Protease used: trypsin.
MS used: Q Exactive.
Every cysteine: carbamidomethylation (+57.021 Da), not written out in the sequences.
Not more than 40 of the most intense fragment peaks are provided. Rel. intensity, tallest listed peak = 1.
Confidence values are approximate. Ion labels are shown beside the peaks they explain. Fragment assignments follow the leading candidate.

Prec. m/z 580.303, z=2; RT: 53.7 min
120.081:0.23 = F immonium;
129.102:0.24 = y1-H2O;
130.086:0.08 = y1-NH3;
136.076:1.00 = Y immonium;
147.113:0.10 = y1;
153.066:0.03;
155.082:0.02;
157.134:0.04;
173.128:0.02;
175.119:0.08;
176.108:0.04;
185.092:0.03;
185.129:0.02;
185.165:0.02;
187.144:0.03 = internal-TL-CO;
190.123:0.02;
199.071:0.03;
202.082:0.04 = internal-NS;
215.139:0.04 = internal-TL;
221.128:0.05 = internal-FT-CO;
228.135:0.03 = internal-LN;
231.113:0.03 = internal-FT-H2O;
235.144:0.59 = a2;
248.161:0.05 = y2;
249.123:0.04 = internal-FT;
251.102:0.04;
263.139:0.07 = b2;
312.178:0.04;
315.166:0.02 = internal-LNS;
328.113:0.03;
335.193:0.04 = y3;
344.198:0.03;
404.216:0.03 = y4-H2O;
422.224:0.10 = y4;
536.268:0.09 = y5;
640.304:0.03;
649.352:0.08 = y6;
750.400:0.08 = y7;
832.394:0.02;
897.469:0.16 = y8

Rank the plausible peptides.
YVFTLNSSTK
P(correct): 99%